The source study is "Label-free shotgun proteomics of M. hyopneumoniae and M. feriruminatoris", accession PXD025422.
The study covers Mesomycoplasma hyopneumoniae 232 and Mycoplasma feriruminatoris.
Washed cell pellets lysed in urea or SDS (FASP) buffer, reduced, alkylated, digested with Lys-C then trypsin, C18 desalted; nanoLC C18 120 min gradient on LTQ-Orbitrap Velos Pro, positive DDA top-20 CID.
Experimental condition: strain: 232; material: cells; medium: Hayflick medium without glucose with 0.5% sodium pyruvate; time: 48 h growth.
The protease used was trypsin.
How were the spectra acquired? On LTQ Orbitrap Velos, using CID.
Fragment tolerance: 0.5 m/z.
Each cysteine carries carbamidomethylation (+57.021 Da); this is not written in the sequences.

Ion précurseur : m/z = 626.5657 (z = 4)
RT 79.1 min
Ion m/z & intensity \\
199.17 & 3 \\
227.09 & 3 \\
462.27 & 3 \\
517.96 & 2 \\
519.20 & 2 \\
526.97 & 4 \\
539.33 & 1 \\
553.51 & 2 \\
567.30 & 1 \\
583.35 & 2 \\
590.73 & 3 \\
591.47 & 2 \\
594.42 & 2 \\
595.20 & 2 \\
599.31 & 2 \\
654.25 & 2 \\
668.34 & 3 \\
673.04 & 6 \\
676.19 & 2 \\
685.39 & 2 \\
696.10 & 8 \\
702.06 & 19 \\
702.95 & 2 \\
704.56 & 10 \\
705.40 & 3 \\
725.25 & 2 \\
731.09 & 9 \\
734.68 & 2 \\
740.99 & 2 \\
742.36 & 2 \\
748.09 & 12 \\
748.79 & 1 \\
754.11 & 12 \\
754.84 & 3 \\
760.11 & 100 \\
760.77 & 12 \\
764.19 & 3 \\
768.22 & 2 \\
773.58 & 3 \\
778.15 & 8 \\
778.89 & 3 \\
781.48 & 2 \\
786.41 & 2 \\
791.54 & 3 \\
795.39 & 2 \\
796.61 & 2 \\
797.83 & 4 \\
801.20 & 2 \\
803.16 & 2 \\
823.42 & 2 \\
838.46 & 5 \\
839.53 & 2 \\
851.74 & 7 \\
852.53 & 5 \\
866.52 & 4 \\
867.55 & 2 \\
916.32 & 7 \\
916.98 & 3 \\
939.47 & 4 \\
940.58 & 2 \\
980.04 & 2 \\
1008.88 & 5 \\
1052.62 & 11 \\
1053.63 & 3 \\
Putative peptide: LISSSGQEFFGVAGHTSIHIMER
Confidence: very strong
Calculated mass: 2502.2325 Da
Matched intensity: 20%
Taxon: Mesomycoplasma hyopneumoniae
Residues whose order the peaks leave open: S5-F9, G11-R23
Peak labels:
mz,ion
199.17,a2
227.09,b2
668.34,y5-NH3
702.06,y19^3
704.56,y13^2
731.09,y20^3
754.11,y21-H2O^3 or y21-NH3^3
778.15,y14^2
781.48,y6-NH3